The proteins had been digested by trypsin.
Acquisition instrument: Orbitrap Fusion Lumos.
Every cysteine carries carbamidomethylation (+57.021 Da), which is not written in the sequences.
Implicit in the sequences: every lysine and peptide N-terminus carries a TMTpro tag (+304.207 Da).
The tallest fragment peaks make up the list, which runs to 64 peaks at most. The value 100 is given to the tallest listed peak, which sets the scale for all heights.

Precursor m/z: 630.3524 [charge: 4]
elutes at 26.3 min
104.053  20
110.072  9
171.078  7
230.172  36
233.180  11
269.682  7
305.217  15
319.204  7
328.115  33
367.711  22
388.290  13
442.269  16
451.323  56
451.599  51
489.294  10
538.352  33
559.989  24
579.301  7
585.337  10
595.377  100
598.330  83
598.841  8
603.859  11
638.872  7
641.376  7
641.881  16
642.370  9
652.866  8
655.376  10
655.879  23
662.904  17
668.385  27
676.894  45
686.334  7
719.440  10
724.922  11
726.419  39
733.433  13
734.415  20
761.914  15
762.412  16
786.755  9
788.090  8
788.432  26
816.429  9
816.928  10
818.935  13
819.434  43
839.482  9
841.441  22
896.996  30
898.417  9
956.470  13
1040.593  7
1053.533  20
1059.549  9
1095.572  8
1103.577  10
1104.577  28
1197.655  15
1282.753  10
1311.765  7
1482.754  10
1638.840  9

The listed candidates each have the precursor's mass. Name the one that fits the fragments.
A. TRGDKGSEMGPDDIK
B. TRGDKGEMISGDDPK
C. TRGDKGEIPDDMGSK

TRGDKGEIPDDMGSK, listed as C. Matching the b and y ions to the spectrum gives 4 for A, 5 for B and 18 for C.

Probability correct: 99%
Ion assignments: 595.377 is y3, 598.330 is b11 3+, 451.323 is y1, 451.599 is b7 3+, 676.894 is b7 2+, 726.419 is y4, 328.115 is int. PDD, 538.352 is y2, 896.996 is b11 2+, 668.385 is b7-NH3 2+, 559.989 is b10 3+, 841.441 is y5, 367.711 is b4 2+, 734.415 is b4, 1053.533 is y7, 104.053 is immonium M, 305.217 is intact tag, 733.433 is b8 2+, 956.470 is y6, 724.922 is b8-NH3 2+, 603.859 is b6-NH3 2+, 489.294 is b8 3+, 839.482 is b10 2+, 269.682 is y2 2+